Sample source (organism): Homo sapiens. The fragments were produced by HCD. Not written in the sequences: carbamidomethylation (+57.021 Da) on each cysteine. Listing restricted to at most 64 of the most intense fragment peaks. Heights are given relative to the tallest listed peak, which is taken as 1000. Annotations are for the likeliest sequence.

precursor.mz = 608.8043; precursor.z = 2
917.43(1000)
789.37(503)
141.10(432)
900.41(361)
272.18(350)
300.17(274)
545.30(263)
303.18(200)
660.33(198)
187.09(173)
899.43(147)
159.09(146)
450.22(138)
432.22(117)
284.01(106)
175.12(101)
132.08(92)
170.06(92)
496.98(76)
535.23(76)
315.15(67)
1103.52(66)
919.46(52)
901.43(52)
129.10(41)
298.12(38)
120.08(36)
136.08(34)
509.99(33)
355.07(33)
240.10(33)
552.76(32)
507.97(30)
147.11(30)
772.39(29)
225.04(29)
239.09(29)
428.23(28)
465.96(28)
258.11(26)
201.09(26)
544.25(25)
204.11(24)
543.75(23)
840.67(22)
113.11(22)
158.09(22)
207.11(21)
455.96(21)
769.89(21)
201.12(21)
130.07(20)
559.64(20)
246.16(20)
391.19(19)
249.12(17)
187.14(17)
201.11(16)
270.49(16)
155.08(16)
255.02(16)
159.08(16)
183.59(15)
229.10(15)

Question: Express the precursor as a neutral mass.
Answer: Neutral mass: 1215.594 Da; formula: (m/z − 1.00728) × 2.

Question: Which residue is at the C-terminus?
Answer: Arginine (R).

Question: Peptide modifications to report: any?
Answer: No modifications to list.

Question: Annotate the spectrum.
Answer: 158.09 y1-NH3; 159.09 immonium W; 175.12 y1; 240.10 QE-H2O internal; 246.16 y2; 258.11 QE internal; 272.18 a2; 300.17 b2; 303.18 y3; 315.15 WQ internal; 428.23 b3; 432.22 y4; 450.22 y8-H2O++; 543.75 y9-NH3++; 544.25 y9-NH3++ isotope; 545.30 y5; 660.33 y6; 789.37 y7; 899.43 y8-H2O; 900.41 y8-NH3; 917.43 y8; 1103.52 y9

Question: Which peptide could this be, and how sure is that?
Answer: LWQEDLEGAR
Chance of being right: 0.99
Also possible: none

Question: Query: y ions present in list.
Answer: y1, y2, y3, y4, y5, y6, y7, y8 and y9.